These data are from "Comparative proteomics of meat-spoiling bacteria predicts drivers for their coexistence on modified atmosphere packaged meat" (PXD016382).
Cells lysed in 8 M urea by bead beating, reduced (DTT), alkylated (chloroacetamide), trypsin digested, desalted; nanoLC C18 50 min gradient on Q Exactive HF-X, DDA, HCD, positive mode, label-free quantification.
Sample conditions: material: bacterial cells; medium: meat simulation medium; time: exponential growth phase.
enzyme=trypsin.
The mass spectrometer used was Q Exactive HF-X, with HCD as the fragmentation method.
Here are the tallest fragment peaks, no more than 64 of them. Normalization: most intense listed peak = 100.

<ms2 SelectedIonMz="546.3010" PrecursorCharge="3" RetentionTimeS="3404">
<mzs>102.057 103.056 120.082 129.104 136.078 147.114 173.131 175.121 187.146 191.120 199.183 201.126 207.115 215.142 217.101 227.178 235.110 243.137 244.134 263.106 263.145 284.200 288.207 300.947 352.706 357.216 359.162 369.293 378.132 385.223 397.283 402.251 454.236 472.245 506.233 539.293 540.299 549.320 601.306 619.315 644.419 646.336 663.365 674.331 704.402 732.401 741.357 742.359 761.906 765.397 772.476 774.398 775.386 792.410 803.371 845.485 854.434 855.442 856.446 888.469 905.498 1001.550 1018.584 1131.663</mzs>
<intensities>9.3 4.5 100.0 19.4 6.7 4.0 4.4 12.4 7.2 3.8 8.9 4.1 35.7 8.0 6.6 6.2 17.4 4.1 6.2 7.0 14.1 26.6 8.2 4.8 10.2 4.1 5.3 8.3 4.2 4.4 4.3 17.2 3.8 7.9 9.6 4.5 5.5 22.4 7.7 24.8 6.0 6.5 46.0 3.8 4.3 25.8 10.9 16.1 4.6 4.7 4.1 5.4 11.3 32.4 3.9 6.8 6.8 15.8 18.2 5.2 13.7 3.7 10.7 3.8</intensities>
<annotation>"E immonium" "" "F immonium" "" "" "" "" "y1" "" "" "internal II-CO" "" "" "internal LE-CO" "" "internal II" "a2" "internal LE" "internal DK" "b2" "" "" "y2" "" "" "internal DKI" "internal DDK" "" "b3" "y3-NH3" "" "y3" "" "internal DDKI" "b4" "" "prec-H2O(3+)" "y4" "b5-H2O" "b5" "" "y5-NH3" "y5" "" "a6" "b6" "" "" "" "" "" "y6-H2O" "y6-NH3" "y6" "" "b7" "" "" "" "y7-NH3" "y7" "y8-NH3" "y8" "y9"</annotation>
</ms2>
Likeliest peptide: FDDKIILENFNLR
Estimated probability: 0.99
Modifications: none
Elemental formula: C75H117N19O22
Precursor mass error: +11.7 ppm
Share of listed intensity explained: 64%
Cleavages seen: 11 of 12
Neutral mass: 1635.881 Da
Stretches of unproven order: F1-D2